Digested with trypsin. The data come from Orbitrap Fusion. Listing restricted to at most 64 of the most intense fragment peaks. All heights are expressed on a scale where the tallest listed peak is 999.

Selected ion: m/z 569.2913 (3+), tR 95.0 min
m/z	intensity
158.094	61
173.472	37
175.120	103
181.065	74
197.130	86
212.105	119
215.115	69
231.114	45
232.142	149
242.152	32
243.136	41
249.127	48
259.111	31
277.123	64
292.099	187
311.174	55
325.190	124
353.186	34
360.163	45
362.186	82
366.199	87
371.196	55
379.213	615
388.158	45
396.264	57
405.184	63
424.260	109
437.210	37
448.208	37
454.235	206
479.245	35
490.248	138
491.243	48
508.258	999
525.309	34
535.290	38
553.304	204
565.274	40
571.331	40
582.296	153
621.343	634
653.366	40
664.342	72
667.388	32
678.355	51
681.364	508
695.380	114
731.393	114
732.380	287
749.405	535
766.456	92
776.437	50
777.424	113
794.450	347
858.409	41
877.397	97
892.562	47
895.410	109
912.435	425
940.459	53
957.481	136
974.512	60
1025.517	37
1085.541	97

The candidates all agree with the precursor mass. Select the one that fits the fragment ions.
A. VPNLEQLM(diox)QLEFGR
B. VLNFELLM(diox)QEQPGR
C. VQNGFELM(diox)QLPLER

A, peptide VPNLEQLM(diox)QLEFGR.

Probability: 0.90
Peak assignments: {"158.094": "y1-NH3", "175.120": "y1", "197.130": "b2", "212.105": "int. PN", "215.115": "y2-NH3", "232.142": "y2", "242.152": "int. QL", "243.136": "int. LE", "249.127": "int. LM(diox)-CO", "277.123": "int. LM(diox)", "292.099": "int. M(diox)Q", "311.174": "b3", "325.190": "int. PNL", "353.186": "int. LEQ-H2O", "362.186": "y3-NH3", "366.199": "y6-H2O^2", "371.196": "int. LEQ", "379.213": "y3", "396.264": "a4", "405.184": "int. QLM(diox)", "424.260": "b4", "448.208": "y7-NH3^2", "454.235": "int. PNLE", "490.248": "y4-H2O", "508.258": "y4", "525.309": "a5", "535.290": "b5-H2O", "553.304": "b5", "582.296": "int. PNLEQ", "621.343": "y5", "653.366": "a6", "664.342": "b6-NH3", "681.364": "b6", "695.380": "int. PNLEQL", "731.393": "y6-H2O", "732.380": "y6-NH3", "749.405": "y6", "766.456": "a7", "776.437": "b7-H2O", "777.424": "b7-NH3", "794.450": "b7", "895.410": "y7-NH3", "912.435": "y7", "940.459": "b8-NH3", "957.481": "b8", "1025.517": "y8", "1085.541": "b9"}